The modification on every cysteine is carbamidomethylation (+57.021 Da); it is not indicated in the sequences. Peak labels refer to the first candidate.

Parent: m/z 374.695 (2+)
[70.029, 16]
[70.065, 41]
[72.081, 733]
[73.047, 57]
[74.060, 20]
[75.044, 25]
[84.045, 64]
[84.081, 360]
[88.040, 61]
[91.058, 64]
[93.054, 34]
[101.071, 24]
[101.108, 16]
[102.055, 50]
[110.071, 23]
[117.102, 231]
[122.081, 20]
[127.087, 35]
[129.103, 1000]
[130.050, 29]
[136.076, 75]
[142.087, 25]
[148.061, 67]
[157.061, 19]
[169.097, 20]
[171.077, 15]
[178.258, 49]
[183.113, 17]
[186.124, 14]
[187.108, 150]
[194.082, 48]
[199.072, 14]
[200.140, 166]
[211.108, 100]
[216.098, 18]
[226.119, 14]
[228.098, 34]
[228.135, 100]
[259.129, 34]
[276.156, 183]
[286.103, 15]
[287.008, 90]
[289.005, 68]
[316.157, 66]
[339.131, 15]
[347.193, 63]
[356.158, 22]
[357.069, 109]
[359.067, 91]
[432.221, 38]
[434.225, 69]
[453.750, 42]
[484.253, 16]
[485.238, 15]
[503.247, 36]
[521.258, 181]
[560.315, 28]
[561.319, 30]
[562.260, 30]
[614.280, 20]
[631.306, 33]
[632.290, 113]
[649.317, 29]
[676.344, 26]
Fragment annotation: y1 (148.061), y2 (276.156), y3 (347.193), y4 (434.225), y5 (521.258), y6 (649.317), b2 (228.135), y1-H2O (130.050), y2-NH3 (259.129), y5-H2O (503.247), y6-H2O (631.306), y6-NH3 (632.290), y6-H2O^2 (316.157), b2-NH3 (211.108), a2 (200.140), Imm-V (72.081), Imm-E-H2O (84.045), Imm-K-NH3 (84.081), Imm-Q (101.071), Imm-K (101.108), Imm-E (102.055)
Plausible peptides:
  VQSSAKE | 0.99
Formula: C30H53N9O13
Monoisotopic mass: 747.3763 Da
Matched intensity: 47%
Bonds covered: 6 of 6
Protein match: Keratin, type I cytoskeletal 9 (KRT9, P35527)
Species: Homo sapiens
Measured neutral mass: 747.375 Da
Order not fixed by the main ion series: none

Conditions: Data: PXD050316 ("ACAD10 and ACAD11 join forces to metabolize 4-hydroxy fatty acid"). Taxon: Homo sapiens. Recorded for this sample: material: cell lysate affinity pull-down; extract: anti-HA pull-down. The digesting enzyme was Glu-C. MS instrument: Orbitrap Fusion Lumos | fragmentation: HCD.